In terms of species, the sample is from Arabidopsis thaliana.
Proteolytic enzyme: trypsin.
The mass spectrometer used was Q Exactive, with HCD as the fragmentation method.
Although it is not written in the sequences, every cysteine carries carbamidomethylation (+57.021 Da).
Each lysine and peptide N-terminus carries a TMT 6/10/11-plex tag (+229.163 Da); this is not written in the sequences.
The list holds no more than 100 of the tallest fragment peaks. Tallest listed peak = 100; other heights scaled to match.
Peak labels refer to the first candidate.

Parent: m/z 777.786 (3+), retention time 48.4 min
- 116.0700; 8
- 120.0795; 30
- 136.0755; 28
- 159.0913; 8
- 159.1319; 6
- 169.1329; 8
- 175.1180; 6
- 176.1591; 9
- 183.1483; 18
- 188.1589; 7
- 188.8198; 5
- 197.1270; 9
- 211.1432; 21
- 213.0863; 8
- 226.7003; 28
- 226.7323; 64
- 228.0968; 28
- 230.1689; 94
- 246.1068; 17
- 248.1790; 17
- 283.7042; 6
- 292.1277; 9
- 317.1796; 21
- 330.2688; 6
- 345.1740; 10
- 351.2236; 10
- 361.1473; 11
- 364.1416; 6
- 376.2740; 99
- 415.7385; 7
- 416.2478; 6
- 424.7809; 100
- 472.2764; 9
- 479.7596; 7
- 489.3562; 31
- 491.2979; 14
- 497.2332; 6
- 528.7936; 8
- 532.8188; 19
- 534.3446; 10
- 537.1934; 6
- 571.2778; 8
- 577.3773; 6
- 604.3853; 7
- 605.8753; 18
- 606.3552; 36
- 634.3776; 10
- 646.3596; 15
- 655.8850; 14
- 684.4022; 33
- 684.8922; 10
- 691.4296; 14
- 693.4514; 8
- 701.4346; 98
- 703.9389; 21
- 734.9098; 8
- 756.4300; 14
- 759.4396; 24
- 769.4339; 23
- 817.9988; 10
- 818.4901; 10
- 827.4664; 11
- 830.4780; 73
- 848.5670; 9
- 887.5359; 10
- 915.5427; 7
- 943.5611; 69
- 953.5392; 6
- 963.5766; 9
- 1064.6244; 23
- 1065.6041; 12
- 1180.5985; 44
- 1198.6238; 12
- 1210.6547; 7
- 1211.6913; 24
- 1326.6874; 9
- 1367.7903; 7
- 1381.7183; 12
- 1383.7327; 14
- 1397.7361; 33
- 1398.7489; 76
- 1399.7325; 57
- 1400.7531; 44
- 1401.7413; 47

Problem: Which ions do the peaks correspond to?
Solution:
imm. Y 136.0755
tag ion 230.1689
y4²⁺ 351.2236
y1 376.2740
y2 489.3562
y3 604.3853
b4 646.3596
y4-NH3 684.4022
y4 701.4346
b5 759.4396
b6 830.4780
y6 887.5359
b7 943.5611

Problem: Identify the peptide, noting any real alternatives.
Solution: LSESLALPIYQSVPDLK - near certain

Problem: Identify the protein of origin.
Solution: Ribosomal protein L1p/L10e family (T20N10_10, Q9LXT5), residues 250 to 266; the same sequence is also encoded elsewhere (other genes: 2).

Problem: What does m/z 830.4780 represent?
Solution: At m/z 830.4780: b6, corresponding to the first 6 residues (LSESLA), charge 1+.